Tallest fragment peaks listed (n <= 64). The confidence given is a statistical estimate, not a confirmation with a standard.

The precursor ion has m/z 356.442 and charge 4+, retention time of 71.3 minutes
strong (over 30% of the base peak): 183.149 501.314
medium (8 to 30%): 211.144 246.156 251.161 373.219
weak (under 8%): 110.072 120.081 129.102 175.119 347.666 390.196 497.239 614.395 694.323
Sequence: VDGREHIADALAR
Confidence: 90%
Formula: C59H99N21O20
Backbone bonds with an ion: 4 of 12
Protein: UDP-N-acetylmuramoyl-L-alanyl-D-glutamate--2,6-diaminopimelate ligase (murE, Q88N81)
Protein positions: 43-55
Protein's organism: Pseudomonas putida
Order not shown by the fragments: V1-H6, I7-D9, A10-L11
Labelled peaks: 246.156 y2 | 175.119 y1 | 497.239 b9²⁺ | 694.323 b6 | 110.072 imm(H) | 347.666 b6²⁺

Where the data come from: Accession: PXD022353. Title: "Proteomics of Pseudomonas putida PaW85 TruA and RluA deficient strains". Species sampled: Pseudomonas putida KT2440. Recorded for this sample: strain: PaW85 (KT2440 isogenic); material: whole cells; genotype: wild type; medium: M9 glucose + casamino acids; time: mid-log phase. Proteins were subjected to digestion with trypsin. The mass spectrometer was LTQ Orbitrap XL.